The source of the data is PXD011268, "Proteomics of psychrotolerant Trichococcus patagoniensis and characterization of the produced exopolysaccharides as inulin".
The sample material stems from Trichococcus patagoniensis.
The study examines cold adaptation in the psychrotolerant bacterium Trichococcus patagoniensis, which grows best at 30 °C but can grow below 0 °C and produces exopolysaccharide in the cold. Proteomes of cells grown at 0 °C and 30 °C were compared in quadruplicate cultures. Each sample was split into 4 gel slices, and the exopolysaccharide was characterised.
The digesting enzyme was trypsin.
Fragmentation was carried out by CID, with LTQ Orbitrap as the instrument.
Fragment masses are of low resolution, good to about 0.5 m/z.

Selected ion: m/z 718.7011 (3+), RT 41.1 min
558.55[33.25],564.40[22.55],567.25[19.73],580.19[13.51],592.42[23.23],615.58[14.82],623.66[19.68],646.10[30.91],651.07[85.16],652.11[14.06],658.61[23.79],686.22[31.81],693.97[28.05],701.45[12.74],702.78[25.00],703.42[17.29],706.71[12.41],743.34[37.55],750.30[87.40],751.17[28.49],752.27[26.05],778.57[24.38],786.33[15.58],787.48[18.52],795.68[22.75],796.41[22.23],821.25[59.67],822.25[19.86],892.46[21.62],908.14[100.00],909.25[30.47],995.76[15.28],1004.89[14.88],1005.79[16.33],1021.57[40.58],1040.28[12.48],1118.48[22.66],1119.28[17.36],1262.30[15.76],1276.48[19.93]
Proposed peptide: IKTGFGTGGWQLSAVSWC[+57.0215]AK
Reliability: probable, 90%
Next best: none close
Modified residues: carbamidomethylation on C18
Chemical formula: C98H148N26O27S
Calculated monoisotopic mass: 2153.0728 Da
Bond coverage: 7 of 19
Protein: GMP reductase (guaC, A0A2T5IK28)
Neutral mass: 2153.081 Da
Order not shown by the fragments: I1-Q11, W17-A19
Identified fragments: y4 = 564.40 | b11 2+ = 567.25 | b12 2+ = 623.66 | y5 = 651.07 | y5 isotope = 652.11 | b14-H2O 2+ = 693.97 | b14 2+ = 702.78 | b15-H2O 2+ = 743.34 | y6 = 750.30 | y6 isotope = 751.17 | y7 = 821.25 | y7 isotope = 822.25 | y8 = 908.14 | y8 isotope = 909.25 | b19 2+ = 1004.89